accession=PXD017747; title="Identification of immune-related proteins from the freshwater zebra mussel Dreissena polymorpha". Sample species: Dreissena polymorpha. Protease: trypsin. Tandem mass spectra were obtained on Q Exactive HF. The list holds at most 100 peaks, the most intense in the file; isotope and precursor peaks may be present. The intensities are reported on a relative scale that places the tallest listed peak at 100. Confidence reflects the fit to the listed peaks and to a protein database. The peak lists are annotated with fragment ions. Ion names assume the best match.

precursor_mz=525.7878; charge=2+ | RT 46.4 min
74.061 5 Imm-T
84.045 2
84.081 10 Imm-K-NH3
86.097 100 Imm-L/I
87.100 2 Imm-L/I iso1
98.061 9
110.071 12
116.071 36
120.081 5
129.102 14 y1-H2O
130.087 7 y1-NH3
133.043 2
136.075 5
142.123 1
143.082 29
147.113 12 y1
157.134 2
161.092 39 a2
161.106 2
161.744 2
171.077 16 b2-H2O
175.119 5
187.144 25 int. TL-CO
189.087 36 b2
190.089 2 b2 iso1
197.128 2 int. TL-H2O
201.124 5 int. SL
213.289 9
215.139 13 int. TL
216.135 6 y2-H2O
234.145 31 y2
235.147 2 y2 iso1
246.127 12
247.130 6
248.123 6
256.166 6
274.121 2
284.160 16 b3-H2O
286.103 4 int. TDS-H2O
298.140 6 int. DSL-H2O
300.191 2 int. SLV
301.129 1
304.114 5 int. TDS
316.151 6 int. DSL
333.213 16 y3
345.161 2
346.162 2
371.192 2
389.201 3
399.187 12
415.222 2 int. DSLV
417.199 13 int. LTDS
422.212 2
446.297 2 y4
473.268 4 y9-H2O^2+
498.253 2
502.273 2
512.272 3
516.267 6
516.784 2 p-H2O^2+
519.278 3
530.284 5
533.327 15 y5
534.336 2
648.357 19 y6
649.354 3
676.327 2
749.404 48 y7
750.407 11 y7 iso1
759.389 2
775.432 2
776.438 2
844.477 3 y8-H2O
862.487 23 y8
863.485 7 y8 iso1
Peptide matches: {"STLTDSLVSK": 0.99}
Elemental formula: C44H79N11O18 | Calculated mass: 1049.5605 Da | Mass error: +0.6 ppm | Share of listed intensity explained: 72% | Backbone bonds with an ion: 8 of 9 | From protein: Tr-type G domain-containing protein (DPMN_107685, A0A9D4K7C8) | Position in protein: 33-42 | Stretches of unproven order: S1-T2